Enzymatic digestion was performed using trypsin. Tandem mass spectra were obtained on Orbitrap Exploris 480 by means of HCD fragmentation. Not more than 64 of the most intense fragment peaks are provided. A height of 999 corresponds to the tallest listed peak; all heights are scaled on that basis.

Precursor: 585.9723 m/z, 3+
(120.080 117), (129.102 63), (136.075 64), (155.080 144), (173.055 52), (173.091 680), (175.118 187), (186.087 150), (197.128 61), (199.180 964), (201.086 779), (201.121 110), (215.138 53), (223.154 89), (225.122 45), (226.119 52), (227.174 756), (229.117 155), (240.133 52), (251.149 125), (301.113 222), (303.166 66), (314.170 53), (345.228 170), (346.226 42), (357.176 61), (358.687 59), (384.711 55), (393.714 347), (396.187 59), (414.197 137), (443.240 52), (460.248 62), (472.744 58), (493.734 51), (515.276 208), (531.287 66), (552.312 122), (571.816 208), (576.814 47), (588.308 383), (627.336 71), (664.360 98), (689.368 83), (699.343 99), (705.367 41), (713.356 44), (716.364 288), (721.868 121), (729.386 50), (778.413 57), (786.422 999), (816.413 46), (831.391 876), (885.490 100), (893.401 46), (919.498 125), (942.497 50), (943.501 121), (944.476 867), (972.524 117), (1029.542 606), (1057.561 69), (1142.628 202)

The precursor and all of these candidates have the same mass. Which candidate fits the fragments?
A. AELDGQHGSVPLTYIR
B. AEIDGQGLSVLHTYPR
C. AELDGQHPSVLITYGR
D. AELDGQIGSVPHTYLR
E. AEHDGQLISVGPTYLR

Choice D, AELDGQIGSVPHTYLR. Matched fragment ions of the b and y series: 9 for A, 12 for B, 8 for C, 16 for D and 4 for E.

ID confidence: 99%
What each peak is: immonium Y = 136.075; int(DG) = 173.055; a2 = 173.091; y1 = 175.118; int(GQ) = 186.087; int(VP) = 197.128; b2 = 201.086; int(LD-CO) = 201.121; int(LD) = 229.117; int(DGQ) = 301.113; b3 = 314.170; y6-H2O++ = 384.711; y6++ = 393.714; int(LDGQ) = 414.197; y9++ = 515.276; y4 = 552.312; y10++ = 571.816; y11-NH3++ = 627.336; y12++ = 664.360; y5 = 689.368; y13-NH3++ = 713.356; y13++ = 721.868; y14++ = 778.413; y6 = 786.422; y7 = 885.490; y8 = 972.524; y9 = 1029.542; y10 = 1142.628